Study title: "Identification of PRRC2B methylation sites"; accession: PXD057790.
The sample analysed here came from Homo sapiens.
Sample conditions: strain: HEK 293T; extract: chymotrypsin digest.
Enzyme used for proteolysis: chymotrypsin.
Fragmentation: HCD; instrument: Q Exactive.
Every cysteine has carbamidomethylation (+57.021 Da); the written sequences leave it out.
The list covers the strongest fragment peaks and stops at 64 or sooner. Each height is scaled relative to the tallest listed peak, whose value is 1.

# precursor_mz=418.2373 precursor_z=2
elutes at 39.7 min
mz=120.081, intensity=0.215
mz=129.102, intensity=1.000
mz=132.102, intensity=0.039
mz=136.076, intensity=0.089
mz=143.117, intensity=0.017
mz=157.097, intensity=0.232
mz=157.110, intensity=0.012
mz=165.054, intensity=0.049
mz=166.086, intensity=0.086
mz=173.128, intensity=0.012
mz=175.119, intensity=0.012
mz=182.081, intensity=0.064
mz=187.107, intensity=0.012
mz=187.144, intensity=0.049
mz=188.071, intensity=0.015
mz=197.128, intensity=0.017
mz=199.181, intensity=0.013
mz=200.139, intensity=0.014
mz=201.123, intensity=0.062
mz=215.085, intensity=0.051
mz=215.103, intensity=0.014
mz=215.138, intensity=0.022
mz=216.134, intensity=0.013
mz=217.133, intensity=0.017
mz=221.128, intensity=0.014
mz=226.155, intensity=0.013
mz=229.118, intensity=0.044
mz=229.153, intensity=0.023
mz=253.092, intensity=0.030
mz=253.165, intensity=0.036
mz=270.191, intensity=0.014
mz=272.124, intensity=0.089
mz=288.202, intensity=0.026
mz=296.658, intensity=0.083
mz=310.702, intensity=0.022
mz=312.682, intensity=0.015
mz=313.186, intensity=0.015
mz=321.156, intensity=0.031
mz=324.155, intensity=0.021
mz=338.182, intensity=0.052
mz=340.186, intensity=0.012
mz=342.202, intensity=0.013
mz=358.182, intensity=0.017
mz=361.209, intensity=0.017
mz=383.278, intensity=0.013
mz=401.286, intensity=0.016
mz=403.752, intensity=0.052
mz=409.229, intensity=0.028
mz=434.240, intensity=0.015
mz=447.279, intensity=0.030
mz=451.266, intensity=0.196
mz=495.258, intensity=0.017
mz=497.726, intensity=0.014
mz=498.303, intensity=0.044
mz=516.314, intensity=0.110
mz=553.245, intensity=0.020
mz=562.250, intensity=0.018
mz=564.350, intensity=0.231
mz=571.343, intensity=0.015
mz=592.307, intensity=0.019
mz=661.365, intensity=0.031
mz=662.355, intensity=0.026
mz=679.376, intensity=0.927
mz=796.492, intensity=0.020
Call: GVDLIRY
Estimated confidence: 99%
Not ruled out: none close
Modifications: none
Molecular formula: C38H62N10O11
Monoisotopic mass: 834.4600 Da
Precursor mass error: +0.1 ppm
Bond coverage: 5 of 6
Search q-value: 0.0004
Source protein: WD repeat-containing protein 82 (WDR82, Q6UXN9)
Protein positions: 65-71
Taxon: Homo sapiens
Observed mass: 834.460 Da
Order taken from the database: G1-V2
Assigned peaks: 129.102 -> a2, 136.076 -> imm. Y, 157.097 -> b2, 182.081 -> y1, 187.107 -> internal VD-CO, 201.123 -> internal DL-CO, 215.103 -> internal VD, 229.118 -> internal DL, 270.191 -> internal IR, 272.124 -> b3, 321.156 -> y2-NH3, 338.182 -> y2, 342.202 -> internal DLI, 383.278 -> internal LIR, 409.229 -> precursor-H2O++, 434.240 -> y3-NH3, 451.266 -> y3, 498.303 -> internal DLIR, 564.350 -> y4, 661.365 -> y5-H2O, 662.355 -> y5-NH3, 679.376 -> y5